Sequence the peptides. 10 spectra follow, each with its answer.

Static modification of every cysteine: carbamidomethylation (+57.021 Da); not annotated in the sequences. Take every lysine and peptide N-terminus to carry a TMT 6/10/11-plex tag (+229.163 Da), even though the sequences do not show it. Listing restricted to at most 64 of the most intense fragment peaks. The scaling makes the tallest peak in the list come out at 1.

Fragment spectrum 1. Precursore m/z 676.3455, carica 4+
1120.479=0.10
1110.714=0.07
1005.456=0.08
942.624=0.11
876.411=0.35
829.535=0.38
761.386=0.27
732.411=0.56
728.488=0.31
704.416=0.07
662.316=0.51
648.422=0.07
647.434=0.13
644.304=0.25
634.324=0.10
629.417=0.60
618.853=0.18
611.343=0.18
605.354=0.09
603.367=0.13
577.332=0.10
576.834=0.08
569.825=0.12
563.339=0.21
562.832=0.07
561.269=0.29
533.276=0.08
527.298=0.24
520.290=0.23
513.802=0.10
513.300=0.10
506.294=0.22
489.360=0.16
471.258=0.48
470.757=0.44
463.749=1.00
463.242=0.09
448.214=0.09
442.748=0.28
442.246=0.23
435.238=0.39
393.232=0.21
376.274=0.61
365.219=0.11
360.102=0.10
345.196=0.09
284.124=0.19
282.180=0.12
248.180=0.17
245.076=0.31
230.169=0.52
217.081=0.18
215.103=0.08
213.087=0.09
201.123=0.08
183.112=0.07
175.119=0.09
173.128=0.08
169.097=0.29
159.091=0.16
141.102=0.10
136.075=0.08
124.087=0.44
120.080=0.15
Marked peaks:
376.274: y1 +K
489.360: y2 +I
629.417: y4 +GT[Dehydrated]
728.488: y5 +V
829.535: y6 +T
942.624: y7 +L
1110.714: y9 +PA
345.196: b1 +D
561.269: b3 +SE
662.316: b4 +T
761.386: b5 +V
876.411: b6 +D
1005.456: b7 +E
1120.479: b8 +D
644.304: b4-18
533.276: a3
634.324: a4
282.180: internal PAL
284.124: internal DPA
360.102: internal DED
230.169: whole tag
Call: DSETVDEDEEVDPALTVGT[Dehydrated]IK
Confidence in the match: 85%
Runners-up: another sequence or form (confidence 15%)

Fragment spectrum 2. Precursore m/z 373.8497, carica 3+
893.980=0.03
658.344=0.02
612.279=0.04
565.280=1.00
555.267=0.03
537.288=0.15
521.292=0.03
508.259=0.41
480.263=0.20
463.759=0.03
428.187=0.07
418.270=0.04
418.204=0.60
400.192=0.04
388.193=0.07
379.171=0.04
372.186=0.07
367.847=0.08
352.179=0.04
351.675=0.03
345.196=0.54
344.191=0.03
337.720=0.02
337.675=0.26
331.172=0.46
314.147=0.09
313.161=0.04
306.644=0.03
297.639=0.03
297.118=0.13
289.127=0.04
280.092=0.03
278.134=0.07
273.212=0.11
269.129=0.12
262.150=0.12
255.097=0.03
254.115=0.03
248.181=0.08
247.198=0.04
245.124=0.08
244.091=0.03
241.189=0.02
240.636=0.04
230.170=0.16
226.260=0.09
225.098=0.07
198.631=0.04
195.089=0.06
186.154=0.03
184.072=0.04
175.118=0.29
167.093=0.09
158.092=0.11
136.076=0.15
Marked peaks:
175.118: y1 +R
262.150: y2 +S
331.172: y3 +S[Dehydrated]
418.204: y4 +S
555.267: y5 +H
278.134: y5^2
612.279: y6 +G
306.644: y6^2
345.196: b1 +D
508.259: b2 +Y
565.280: b3 +G
351.675: b4^2 +H
158.092: y1-17
245.124: y2-17
313.161: y3-18
314.147: y3-17
400.192: y4-18
269.129: y5-18^2
297.639: y6-18^2
379.171: y7-18^2
480.263: a2
537.288: a3
367.847: p-18^3
167.093: internal GH-28
195.089: internal GH
225.098: internal HS
244.091: internal SS[Dehydrated]S
136.076: imm(Y)
230.170: whole tag
Call: DYGHSS[Dehydrated]SR
Confidence in the match: 90%
Runners-up: none in contention

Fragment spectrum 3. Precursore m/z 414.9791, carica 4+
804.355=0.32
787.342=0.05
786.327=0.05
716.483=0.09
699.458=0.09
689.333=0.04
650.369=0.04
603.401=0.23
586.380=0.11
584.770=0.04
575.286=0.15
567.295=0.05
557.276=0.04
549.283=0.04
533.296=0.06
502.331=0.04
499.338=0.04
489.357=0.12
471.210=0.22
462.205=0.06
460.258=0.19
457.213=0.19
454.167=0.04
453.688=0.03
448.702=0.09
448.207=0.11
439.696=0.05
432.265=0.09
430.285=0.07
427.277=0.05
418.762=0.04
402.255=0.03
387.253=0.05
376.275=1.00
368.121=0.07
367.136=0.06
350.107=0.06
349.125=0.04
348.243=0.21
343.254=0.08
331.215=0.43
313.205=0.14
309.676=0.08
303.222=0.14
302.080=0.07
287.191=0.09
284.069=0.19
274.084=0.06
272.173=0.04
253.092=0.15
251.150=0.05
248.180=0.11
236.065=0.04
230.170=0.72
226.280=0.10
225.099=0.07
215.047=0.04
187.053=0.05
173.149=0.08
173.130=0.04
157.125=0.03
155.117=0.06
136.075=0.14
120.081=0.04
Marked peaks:
376.275: y1 +K
489.357: y2 +L
603.401: y3 +N
716.483: y4 +I
427.277: y5^2 +H
331.215: b1 +T
460.258: b2 +E
575.286: b3 +N[Deamidated]
689.333: b4 +N
804.355: b5 +D
471.210: b6^2 +H
584.770: b8^2 +IN
586.380: y3-17
699.458: y4-17
418.762: y5-17^2
533.296: y7-17^2
557.276: b3-18
462.205: b6-18^2
303.222: a1
432.265: a2
225.099: internal DH-28
251.150: internal HI
253.092: internal DH
367.136: internal NDH
230.170: whole tag
Call: TEN[Deamidated]NDHINLK
Confidence in the match: 95%
Runners-up: none in contention

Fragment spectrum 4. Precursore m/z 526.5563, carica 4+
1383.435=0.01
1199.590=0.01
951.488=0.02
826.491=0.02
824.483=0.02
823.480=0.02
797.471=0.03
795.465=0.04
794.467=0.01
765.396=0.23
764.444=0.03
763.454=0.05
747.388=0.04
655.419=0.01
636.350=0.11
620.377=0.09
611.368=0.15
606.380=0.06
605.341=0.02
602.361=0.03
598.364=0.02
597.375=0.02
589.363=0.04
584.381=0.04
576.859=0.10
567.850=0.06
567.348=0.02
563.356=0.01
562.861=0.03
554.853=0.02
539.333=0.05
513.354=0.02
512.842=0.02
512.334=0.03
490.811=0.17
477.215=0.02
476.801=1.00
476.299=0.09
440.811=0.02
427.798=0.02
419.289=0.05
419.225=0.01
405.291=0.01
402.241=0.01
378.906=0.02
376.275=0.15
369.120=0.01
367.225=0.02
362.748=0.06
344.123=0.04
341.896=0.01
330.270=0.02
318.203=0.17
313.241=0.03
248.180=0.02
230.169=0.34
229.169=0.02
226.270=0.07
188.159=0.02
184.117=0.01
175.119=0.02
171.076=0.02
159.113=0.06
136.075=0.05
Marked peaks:
376.275: y1 +K
539.333: y2 +Y
636.350: y3 +D[Dehydrated]
765.396: y4 +E
951.488: y6 +SV
367.225: b1 +H
184.117: b1^2
362.748: b2^2 +K
419.289: b3^2 +L
476.801: b4^2 +D
318.203: b4^3
576.859: b6^2 +VT
620.377: b7^2 +S
747.388: y4-18
567.850: b6-18^2
611.368: b7-18^2
136.075: imm(Y)
230.169: whole tag
Call: HKLDVTSVED[Dehydrated]YK
Confidence in the match: 85%
Runners-up: HKLDVTSVE[Dehydrated]DYK (confidence 5%)
Same sequence; the site is what is uncertain.

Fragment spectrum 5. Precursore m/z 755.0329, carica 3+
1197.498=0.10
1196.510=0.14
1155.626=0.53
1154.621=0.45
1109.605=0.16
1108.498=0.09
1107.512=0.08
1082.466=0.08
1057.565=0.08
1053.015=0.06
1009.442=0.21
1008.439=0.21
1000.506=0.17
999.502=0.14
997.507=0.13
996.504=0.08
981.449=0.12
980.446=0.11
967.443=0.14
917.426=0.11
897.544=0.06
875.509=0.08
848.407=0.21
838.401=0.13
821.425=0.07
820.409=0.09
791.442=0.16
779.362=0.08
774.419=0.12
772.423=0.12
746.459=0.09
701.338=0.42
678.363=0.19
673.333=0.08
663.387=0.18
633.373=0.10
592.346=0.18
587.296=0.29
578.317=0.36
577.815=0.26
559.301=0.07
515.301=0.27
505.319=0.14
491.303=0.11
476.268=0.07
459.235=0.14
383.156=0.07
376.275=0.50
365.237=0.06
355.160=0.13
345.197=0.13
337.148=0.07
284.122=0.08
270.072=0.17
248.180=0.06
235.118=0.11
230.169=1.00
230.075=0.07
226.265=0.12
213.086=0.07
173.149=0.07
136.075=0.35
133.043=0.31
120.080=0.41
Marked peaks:
376.275: y1 +K
491.303: y2 +D
592.346: y3 +T
663.387: y4 +A
791.442: y5 +Q
515.301: b3 +VAD
678.363: b4 +Y
838.401: b5 +C
967.443: b6 +E
1082.466: b7 +N[Deamidated]
1196.510: b8 +N
774.419: y5-17
133.043: imm(C(cam))
136.075: imm(Y)
230.169: whole tag
Call: VADYCEN[Deamidated]NYIQATDK
Confidence in the match: 90%
Runners-up: VADYCENN[Deamidated]YIQATDK (confidence 10%)
Same sequence; the site is what is uncertain.

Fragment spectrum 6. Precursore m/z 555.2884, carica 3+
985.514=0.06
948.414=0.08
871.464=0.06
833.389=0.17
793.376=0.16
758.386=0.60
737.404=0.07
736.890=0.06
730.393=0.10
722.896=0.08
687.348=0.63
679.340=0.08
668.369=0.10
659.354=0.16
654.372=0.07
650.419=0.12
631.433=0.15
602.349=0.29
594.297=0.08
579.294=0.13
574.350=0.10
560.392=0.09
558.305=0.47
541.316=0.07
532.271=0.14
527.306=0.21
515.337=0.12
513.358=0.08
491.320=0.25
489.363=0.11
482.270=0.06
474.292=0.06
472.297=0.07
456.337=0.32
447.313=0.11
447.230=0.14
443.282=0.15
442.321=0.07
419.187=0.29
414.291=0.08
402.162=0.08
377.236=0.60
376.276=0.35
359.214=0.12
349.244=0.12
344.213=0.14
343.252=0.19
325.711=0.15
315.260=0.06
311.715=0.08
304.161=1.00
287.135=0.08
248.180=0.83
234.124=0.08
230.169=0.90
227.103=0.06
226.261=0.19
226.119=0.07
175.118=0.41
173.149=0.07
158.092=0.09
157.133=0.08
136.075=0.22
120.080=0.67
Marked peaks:
175.118: y1 +R
304.161: y2 +E
419.187: y3 +N[Deamidated]
532.271: y4 +I
679.340: y5 +F
793.376: y6 +N
344.213: b1 +N
443.282: b2 +V
558.305: b3 +D
687.348: b4 +E
758.386: b5 +A
871.464: b6 +I
985.514: b7 +N
158.092: y1-17
287.135: y2-17
402.162: y3-17
659.354: a4
730.393: a5
120.080: imm(F)
230.169: whole tag
Call: NVDEAINFIN[Deamidated]ER
Confidence in the match: 99%
Runners-up: none in contention

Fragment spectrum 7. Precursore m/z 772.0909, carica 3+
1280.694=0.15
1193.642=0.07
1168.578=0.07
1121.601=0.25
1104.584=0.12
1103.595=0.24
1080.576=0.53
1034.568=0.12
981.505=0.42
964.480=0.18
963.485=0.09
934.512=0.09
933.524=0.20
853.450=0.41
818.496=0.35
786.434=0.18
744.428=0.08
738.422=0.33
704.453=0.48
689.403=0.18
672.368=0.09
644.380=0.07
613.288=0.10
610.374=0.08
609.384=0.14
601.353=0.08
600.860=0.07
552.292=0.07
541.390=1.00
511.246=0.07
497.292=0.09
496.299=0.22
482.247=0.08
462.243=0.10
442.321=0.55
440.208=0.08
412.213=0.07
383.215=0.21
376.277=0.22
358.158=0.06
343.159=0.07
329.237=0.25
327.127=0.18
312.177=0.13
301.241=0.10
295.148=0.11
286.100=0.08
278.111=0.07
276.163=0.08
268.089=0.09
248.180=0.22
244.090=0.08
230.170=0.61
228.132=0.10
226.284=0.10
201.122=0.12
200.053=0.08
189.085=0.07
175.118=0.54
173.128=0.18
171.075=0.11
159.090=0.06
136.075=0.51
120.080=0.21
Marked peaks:
175.118: y1 +R
312.177: y2 +H
383.215: y3 +A
496.299: y4 +L
609.384: y5 +I
738.422: y6 +E
853.450: y7 +D
981.505: y8 +Q
1080.576: y9 +V
1280.694: y11 +SI
329.237: b1 +V
442.321: b2 +L
541.390: b3 +V
704.453: b4 +Y
818.496: b5 +N
933.524: b6 +N[Deamidated]
1034.568: b7 +T
1121.601: b8 +S
295.148: y2-17
964.480: y8-17
1103.595: b8-18
1104.584: b8-17
301.241: a1
171.075: internal TS-18
173.128: internal SI-28
189.085: internal TS
201.122: internal SI
228.132: internal VQ
244.090: internal QD
278.111: internal YN
343.159: internal VQD
358.158: internal DEI
136.075: imm(Y)
230.170: whole tag
Call: VLVYNN[Deamidated]TSIVQDEILAHR
Confidence in the match: 95%
Runners-up: none in contention

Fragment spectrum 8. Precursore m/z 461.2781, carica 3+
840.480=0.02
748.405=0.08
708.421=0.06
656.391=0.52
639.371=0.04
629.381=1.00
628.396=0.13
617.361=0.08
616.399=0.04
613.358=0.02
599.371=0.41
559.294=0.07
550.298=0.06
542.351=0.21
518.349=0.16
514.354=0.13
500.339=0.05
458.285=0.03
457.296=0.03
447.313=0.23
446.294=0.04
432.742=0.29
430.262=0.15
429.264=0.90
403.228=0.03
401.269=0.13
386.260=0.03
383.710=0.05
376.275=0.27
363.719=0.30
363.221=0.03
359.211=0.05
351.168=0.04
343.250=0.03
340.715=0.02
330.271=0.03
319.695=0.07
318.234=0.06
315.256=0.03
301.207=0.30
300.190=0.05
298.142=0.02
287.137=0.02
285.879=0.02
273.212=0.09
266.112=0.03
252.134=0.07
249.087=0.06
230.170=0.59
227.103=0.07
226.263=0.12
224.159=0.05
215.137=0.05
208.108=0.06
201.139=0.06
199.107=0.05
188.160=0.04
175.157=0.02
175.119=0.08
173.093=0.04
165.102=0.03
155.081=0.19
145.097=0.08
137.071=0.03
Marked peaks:
376.275: y1 +K
447.313: y2 +A
224.159: y2^2
518.349: y3 +A
629.381: y4 +E[Dehydrated]
363.719: y5^2 +P
840.480: y7 +GG
301.207: b1 +A
429.264: b2 +Q
542.351: b3 +L
599.371: b4 +G
656.391: b5 +G
500.339: y3-18
708.421: y5-18
639.371: b5-17
273.212: a1
401.269: a2
514.354: a3
628.396: a5
155.081: internal GP
266.112: internal GPE[Dehydrated]
351.168: internal PE[Dehydrated]AA
230.170: whole tag
Call: AQLGGPE[Dehydrated]AAK
Confidence in the match: 90%
Runners-up: none in contention

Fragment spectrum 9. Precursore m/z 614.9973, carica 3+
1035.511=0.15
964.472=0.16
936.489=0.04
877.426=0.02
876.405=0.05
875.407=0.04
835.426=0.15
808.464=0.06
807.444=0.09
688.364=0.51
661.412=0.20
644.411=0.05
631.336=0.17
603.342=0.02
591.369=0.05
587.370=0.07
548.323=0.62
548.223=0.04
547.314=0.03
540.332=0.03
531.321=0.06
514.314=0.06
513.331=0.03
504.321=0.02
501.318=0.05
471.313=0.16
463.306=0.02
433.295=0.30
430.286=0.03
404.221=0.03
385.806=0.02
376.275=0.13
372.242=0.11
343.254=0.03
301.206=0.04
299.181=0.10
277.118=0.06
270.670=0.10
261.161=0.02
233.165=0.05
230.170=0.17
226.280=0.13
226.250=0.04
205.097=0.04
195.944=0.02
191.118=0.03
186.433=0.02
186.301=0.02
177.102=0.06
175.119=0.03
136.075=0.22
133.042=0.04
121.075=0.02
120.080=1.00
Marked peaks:
376.275: y1 +K
433.295: y2 +G
548.323: y3 +N[Deamidated]
661.412: y4 +I
808.464: y5 +F
301.206: b1 +A
372.242: b2 +A
471.313: b3 +V
631.336: b4 +C
688.364: b5 +G
835.426: b6 +F
964.472: b7 +E
1035.511: b8 +A
603.342: a4
177.102: internal GF-28
205.097: internal GF
233.165: internal FI-28
261.161: internal FI
277.118: internal FE
120.080: imm(F)
133.042: imm(C(cam))
230.170: whole tag
Call: AAVCGFEAFIN[Deamidated]GK
Confidence in the match: 99%
Runners-up: none in contention

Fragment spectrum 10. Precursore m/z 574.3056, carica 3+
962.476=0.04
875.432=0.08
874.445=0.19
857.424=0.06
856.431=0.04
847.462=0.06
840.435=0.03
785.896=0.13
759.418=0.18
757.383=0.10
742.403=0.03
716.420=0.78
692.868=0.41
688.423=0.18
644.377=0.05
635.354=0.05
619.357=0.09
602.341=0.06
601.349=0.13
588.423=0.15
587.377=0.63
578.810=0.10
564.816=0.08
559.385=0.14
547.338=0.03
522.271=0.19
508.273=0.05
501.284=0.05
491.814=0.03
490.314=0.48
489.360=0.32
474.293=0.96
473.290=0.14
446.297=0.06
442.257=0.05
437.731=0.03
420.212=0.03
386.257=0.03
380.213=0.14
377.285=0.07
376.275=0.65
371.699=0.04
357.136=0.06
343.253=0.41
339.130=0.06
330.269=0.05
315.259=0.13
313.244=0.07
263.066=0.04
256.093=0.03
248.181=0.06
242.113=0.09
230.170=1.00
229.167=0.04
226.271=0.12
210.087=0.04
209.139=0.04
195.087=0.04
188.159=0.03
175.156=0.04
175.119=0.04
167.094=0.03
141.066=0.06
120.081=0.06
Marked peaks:
376.275: y1 +K
490.314: y2 +N
619.357: y3 +E
759.418: y5 +GT[Dehydrated]
380.213: y5^2
874.445: y6 +D
437.731: y6^2
343.253: b1 +L
474.293: b2 +M
587.377: b3 +I
716.420: b4 +E
847.462: b5 +M
473.290: y2-17
601.349: y3-18
371.699: y5-17^2
856.431: y6-18
857.424: y6-17
315.259: a1
446.297: a2
559.385: a3
688.423: a4
141.066: internal GT[Dehydrated]
256.093: internal DGT[Dehydrated]
230.170: whole tag
Call: LMIEMDGT[Dehydrated]ENK
Confidence in the match: 85%
Runners-up: another sequence or form (confidence 15%)

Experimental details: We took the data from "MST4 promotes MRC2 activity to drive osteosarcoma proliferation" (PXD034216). The origin of the sample is Homo sapiens. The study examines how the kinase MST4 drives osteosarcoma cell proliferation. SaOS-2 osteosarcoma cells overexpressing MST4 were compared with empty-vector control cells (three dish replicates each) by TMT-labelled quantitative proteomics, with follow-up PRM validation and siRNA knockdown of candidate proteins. The enzyme used for digestion was trypsin. The peptide ions were fragmented by HCD; the mass spectrometer was Orbitrap Fusion.